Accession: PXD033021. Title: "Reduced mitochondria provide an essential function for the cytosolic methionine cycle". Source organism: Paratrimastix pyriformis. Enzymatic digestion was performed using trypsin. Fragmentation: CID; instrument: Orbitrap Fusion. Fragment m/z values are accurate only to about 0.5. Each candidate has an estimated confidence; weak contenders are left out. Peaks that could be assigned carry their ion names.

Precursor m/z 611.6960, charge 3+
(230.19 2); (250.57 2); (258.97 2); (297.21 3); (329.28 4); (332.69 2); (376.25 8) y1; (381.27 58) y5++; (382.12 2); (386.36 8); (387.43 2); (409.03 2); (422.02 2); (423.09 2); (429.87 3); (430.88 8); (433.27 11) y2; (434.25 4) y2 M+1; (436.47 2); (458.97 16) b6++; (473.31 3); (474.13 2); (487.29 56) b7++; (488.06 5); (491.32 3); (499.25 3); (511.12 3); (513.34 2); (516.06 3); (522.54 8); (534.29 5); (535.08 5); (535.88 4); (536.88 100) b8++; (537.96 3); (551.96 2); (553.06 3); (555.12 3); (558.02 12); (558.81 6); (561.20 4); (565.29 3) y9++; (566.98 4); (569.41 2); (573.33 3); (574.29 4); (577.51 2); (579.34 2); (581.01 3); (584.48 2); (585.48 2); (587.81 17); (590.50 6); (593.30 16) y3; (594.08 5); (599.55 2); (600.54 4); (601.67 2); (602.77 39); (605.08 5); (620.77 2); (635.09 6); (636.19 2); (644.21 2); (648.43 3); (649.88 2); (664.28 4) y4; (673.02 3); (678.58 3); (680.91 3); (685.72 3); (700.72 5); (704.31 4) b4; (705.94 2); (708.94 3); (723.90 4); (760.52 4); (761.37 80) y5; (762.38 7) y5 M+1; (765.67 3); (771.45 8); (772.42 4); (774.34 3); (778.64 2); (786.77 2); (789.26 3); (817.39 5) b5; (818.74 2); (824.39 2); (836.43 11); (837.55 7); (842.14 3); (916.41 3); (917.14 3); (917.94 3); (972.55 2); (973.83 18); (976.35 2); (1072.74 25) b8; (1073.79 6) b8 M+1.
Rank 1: (+229.16)-DFIVLVGVPAC(+57.02)GK(+229.16) (prob. 0.99)
Modified residues: a TMT 6/10/11-plex tag on the N-terminus, carbamidomethylation on C11 and a TMT 6/10/11-plex tag on K13
Chemical formula: C79[13C]8H143N17[15N]2O21S
Bond coverage: 9 of 12
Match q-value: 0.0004
Protein: Uncharacterized protein (PAPYR_6325, A0ABQ8UJE4)
Precursor neutral mass: 1832.066 Da